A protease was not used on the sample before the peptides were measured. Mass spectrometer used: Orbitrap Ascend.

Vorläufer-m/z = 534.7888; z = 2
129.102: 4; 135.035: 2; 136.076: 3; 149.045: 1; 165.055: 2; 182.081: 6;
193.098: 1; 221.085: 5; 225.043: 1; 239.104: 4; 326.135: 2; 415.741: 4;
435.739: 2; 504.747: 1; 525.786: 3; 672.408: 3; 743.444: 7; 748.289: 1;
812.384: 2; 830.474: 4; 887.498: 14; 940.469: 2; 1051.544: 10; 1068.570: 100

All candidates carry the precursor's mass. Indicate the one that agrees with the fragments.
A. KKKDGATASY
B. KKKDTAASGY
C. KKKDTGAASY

Selected: B, KKKDTAASGY.

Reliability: 99%
Peaks accounted for:
precursor+: 1068.570
b9+: 887.498
b7+: 743.444
y1+: 182.081
y2+: 239.104
b8+: 830.474
b8++: 415.741
immonium Y: 136.076
precursor-H2O++: 525.786
b6+: 672.408
y3+: 326.135
y9+: 940.469
b9-NH3++: 435.739
y8+: 812.384